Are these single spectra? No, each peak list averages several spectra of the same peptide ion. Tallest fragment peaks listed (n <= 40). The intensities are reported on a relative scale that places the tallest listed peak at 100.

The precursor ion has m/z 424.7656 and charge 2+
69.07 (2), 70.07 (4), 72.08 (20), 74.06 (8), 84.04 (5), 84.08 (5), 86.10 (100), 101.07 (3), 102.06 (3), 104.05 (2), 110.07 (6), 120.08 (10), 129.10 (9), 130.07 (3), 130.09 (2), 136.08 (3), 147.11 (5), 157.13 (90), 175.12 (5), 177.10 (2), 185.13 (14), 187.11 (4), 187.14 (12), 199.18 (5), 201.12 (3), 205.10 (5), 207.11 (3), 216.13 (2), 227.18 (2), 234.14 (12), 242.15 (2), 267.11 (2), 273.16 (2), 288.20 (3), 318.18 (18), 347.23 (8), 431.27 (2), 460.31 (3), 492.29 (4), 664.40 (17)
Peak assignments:
y1+: 147.11
y2+: 234.14
y3+: 347.23
y4+: 460.31
y6+: 664.40
b2+: 185.13
b3+: 242.15
y1-H2O+: 129.10
y1-NH3+: 130.09
y2-H2O+: 216.13
a2+: 157.13
internal GF-CO: 177.10
internal LL-CO: 199.18
internal LS: 201.12
internal GF: 205.10
internal LL: 227.18
internal IGF: 318.18
internal IGFL: 431.27
imm K-NH3: 84.08
imm L/I: 86.10
imm F: 120.08
Hits:
1. AIGFLLSK (prob. 80%)
2. IAGFLISK (prob. 10%)
More than one peptide fits the precursor and some of the fragments.

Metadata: The sample was prepared from Escherichia coli. Ion dissociation was performed by HCD.